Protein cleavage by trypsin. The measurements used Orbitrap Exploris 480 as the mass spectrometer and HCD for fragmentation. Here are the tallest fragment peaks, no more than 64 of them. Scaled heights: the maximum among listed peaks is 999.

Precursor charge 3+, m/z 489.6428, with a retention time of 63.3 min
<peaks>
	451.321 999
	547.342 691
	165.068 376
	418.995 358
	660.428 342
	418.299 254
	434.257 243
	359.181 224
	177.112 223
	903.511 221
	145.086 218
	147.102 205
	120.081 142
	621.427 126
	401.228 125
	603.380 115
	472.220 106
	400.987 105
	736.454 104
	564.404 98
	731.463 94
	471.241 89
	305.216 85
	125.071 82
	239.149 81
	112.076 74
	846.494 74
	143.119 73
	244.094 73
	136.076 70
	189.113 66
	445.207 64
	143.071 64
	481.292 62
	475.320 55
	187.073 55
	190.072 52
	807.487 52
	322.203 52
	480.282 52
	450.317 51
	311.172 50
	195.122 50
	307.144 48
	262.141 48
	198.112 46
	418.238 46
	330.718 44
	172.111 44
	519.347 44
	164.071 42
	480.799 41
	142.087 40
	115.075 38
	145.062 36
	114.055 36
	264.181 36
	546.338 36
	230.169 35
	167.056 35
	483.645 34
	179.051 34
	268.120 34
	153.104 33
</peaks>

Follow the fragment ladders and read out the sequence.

Precursor record: m/z 489.6428 | charge 3+ | neutral mass 1465.907 Da.

y ions in order from the C-terminus, measured from water plus a proton (19.018):
y1 451.321: +432.303 = K(+304.21)
y2 564.404: +113.083 = L/I
y3 621.427: +57.023 = G
y4 736.454: +115.027 = D
y5 807.487: +71.033 = A
Interval from the last y ion to the full peptide (MH+): 659.43 = residues left unassigned

Here is the b series, read from the N-terminus and starting from a proton (1.007):
b1 434.257: +433.250 = E with the terminal +304.21
b2 547.342: +113.085 = L/I
b3 660.428: +113.086 = L/I
b4 731.463: +71.035 = A
b5 846.494: +115.031 = D
b6 903.511: +57.017 = G
MH+ - H2O - last b ion: 545.39 = possibly K(+304.21) + L/I (order not shown)

The matched peptide is (+304.21)-EIIADGLK(+304.21), calculated mass 1465.900 Da. The steps do not tell L from I, so the letters chosen there are not shown by the ladders.

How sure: 99%
Fragment assignments: 187.073 int AD; 244.094 int ADG; 305.216 whole tag; 434.257 b1; 451.321 y1; 519.347 a2; 547.342 b2; 564.404 y2; 621.427 y3; 660.428 b3; 731.463 b4; 736.454 y4; 807.487 y5; 846.494 b5; 903.511 b6